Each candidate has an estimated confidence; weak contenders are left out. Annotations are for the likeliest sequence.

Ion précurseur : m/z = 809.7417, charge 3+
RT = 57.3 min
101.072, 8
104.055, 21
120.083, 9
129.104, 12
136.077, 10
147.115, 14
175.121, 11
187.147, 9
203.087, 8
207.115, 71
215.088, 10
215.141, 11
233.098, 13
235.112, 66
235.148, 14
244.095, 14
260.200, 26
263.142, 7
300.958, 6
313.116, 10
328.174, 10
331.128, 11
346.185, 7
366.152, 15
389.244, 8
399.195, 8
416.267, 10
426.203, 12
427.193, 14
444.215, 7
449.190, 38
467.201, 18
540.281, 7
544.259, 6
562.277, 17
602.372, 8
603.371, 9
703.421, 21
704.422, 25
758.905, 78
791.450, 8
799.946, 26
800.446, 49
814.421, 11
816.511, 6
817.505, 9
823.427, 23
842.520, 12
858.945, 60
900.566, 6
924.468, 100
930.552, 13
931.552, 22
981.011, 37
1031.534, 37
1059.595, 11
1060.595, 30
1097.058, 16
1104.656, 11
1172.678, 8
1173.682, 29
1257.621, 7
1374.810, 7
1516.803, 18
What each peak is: 147.115 = y1 | 260.200 = y2 | 389.244 = y3 | 900.566 = y7 | 1516.803 = y13 | 758.905 = y13^2 | 823.427 = y14^2 | 858.945 = y15^2 | 924.468 = y16^2 | 981.011 = y17^2 | 1031.534 = y18^2 | 1097.058 = y19^2 | 235.112 = b2 | 366.152 = b3 | 467.201 = b4 | 129.104 = y1-18 | 814.421 = y14-18^2 | 449.190 = b4-18 | 562.277 = b5-18 | 207.115 = a2 | 187.147 = internal TI-28 | 203.087 = internal MA | 215.088 = internal MT-18 | 215.141 = internal TI | 233.098 = internal MT | 328.174 = internal MTI-18 | 346.185 = internal MTI | 104.055 = immonium M | 120.083 = immonium F
Best hit: SFMTIMAEPSTSEDRELLELK (almost certain, 99%)
Bond coverage: 11 of 20
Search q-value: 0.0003
Observed mass: 2426.203 Da

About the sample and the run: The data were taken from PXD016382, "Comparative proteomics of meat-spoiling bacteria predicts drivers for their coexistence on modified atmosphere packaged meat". Sample details: material: bacterial cells; medium: meat simulation medium; time: exponential growth phase. Digestion was done with trypsin. Peptides were fragmented with HCD and the spectra were recorded on Q Exactive HF-X.